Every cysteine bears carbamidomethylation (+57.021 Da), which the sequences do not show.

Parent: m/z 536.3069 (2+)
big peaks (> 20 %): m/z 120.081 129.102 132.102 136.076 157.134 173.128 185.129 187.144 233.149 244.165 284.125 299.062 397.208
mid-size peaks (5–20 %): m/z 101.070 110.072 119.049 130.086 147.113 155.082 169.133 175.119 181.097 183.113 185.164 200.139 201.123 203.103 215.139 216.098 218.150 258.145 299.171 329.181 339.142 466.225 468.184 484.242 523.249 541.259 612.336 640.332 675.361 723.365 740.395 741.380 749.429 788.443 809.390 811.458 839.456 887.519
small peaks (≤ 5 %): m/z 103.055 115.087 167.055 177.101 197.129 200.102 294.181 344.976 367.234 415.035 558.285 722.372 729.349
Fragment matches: {"y1": 132.102, "b2-NH3": 183.113, "b2": 200.139, "y2-H2O": 215.139, "y2": 233.149, "b5-NH3": 466.225, "b8-NH3": 723.365, "b8": 740.395, "b9": 839.456}
Putative peptide: KAPGELSGVTI, 90%
PTMs: none
Explained intensity: 16%
Measured neutral mass: 1070.599 Da

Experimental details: Conditions of this sample: organism: Treponema pedis; material: cell pellet. Digestion was done with trypsin. Source instrument: Q Exactive.